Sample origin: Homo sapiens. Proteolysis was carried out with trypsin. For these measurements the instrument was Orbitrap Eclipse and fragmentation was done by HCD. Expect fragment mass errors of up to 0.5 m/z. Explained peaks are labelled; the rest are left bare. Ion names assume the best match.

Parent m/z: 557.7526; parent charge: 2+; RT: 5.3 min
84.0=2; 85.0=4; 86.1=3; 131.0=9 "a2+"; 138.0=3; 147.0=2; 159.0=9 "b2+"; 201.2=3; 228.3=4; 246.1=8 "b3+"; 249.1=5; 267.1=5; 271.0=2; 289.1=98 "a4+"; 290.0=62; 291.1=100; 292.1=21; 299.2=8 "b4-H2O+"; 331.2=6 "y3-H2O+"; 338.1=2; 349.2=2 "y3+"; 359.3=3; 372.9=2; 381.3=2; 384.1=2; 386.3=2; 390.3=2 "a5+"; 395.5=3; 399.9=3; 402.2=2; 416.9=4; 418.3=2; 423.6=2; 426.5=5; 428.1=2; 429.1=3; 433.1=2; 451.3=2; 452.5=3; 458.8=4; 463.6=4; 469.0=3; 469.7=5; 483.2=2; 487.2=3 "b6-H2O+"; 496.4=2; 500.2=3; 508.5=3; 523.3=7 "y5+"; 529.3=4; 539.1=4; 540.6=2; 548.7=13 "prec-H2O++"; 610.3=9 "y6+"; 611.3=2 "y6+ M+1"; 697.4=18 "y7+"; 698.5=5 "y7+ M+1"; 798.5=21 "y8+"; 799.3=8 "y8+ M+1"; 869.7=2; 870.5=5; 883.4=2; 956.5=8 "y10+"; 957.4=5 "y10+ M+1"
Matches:
* SASATSSSSSSR, 99%
PTMs: none
Precursor error: +0.8 ppm
Intensity explained: 44%
Cleavages seen: 7 of 11
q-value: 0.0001
From protein: Cyclin-dependent kinase 13 (CDK13, Q14004)
Protein's organism: Homo sapiens